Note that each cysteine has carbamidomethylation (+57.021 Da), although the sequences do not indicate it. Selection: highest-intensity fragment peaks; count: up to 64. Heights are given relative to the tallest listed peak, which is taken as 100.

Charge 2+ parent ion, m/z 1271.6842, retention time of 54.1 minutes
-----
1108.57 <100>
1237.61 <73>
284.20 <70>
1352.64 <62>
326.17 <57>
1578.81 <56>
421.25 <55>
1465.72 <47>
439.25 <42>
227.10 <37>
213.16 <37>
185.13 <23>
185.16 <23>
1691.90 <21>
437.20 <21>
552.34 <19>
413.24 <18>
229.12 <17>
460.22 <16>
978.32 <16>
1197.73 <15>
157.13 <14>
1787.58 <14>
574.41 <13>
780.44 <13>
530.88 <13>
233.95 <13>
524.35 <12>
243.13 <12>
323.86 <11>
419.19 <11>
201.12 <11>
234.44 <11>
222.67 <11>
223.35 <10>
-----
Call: VLALEPEVILLDEPFSQIDAFR[Dimethyl]
Match confidence: low, 40%
Other contenders: anything else - low, 60%
Labelled peaks: y9+ at 1108.57, y10+ at 1237.61, b3+ at 284.20, y11+ at 1352.64, PEV internal at 326.17, y13+ at 1578.81, y3+ at 421.25, y12+ at 1465.72, PEVI internal at 439.25, EP internal at 227.10, b2+ at 213.16, LA internal at 185.13, a2+ at 185.16, y14+ at 1691.90, PEVIL internal at 552.34, EV internal at 229.12, LA-CO internal at 157.13, LE internal at 243.13, EV-CO internal at 201.12

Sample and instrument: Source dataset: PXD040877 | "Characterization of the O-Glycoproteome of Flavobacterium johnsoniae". The specimen is from Flavobacterium johnsoniae UW101. Experimental condition: strain: UW101; material: soluble fraction; extract: SDS-PAGE gel bands, trypsin digest. enzyme=trypsin. Recorded on Orbitrap Fusion Lumos.